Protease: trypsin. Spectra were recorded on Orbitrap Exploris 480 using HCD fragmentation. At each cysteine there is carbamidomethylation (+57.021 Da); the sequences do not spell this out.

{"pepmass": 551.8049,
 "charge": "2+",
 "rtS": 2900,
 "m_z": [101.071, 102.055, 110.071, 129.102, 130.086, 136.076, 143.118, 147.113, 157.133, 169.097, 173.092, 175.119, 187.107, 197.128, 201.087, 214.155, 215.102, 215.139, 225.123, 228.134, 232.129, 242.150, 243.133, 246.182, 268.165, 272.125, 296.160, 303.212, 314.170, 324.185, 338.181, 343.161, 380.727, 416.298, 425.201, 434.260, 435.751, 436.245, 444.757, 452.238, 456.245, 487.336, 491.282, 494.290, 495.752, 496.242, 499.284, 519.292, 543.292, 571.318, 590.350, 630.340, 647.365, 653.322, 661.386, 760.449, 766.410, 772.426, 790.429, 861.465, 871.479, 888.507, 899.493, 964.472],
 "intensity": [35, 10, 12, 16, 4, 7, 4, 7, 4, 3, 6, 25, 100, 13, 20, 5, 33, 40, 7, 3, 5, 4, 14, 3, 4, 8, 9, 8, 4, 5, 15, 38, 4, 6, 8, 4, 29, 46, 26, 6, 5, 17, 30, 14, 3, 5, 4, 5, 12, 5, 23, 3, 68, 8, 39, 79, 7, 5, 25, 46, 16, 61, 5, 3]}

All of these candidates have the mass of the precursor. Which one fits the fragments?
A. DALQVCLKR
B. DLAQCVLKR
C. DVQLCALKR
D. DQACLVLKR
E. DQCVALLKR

C

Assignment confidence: 0.99
Ions assigned:
175.12 y1 +R
303.21 y2 +K
416.30 y3 +L
487.34 y4 +A
647.37 y5 +C
324.19 y5 2+
760.45 y6 +L
380.73 y6 2+
888.51 y7 +Q
444.76 y7 2+
494.29 y8 2+ +V
215.10 b2 +DV
343.16 b3 +Q
456.25 b4 +L
630.34 y5-NH3
871.48 y7-NH3
436.25 y7-NH3 2+
187.11 a2
543.29 p-NH3 2+
214.16 int QL-CO
228.13 int VQ
242.15 int QL
101.07 imm. Q
Probably mixed in: ELAEAVGSTVK/2 at m/z 552.30, with y1 147.11, b2 243.13, y2 246.18, b3 314.17, y4 434.26, y5 491.28, y6 590.35, y7 661.39, y8 790.43, y9 861.47